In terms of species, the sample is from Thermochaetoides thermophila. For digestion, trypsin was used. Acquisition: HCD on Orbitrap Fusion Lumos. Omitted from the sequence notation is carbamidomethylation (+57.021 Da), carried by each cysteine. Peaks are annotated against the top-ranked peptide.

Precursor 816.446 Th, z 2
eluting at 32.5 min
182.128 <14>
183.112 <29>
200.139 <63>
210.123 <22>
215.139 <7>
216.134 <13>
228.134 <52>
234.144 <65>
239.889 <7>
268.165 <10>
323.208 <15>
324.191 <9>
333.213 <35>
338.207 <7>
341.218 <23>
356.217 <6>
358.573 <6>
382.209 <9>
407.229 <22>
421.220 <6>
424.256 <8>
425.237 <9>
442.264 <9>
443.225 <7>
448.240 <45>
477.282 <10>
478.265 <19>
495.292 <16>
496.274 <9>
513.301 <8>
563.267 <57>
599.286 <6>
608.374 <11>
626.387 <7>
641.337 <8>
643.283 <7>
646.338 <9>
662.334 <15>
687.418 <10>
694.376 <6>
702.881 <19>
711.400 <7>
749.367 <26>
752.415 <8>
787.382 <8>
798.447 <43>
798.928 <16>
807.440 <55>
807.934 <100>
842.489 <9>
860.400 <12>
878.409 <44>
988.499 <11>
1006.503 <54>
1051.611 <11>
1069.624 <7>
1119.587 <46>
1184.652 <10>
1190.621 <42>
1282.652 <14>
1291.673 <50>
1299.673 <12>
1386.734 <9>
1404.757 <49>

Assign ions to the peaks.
[(234.144, "y2"), (333.213, "y3"), (448.240, "y4"), (563.267, "y5"), (662.334, "y6"), (749.367, "y7"), (878.409, "y8"), (1006.503, "y9"), (1119.587, "y10"), (1190.621, "y11"), (1291.673, "y12"), (646.338, "y12++"), (1404.757, "y13"), (702.881, "y13++"), (752.415, "y14++"), (228.134, "b2"), (341.218, "b3"), (442.264, "b4"), (513.301, "b5"), (626.387, "b6"), (1069.624, "b10"), (1184.652, "b11"), (1299.673, "b12"), (216.134, "y2-H2O"), (860.400, "y8-H2O"), (988.499, "y9-H2O"), (1386.734, "y13-H2O"), (210.123, "b2-H2O"), (323.208, "b3-H2O"), (324.191, "b3-NH3"), (424.256, "b4-H2O"), (425.237, "b4-NH3"), (495.292, "b5-H2O"), (496.274, "b5-NH3"), (608.374, "b6-H2O"), (1051.611, "b10-H2O"), (1282.652, "b12-NH3"), (641.337, "b12-H2O++"), (200.139, "a2"), (807.440, "parent-H2O++"), (807.934, "parent-NH3++"), (215.139, "int LT")]

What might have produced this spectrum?
QVLTALKESVN[Deamidated]DVSK
Estimated confidence: high, 99%
Other possibilities: none

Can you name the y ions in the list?
y2, y3, y4, y5, y6, y7, y8, y9, y10, y11, y12, y13 and y14.

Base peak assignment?
Peak at m/z 807.934, assigned parent-NH3++: the whole peptide after loss of ammonia.

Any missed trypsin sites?
Cleavage did not occur after K7; the total is 1.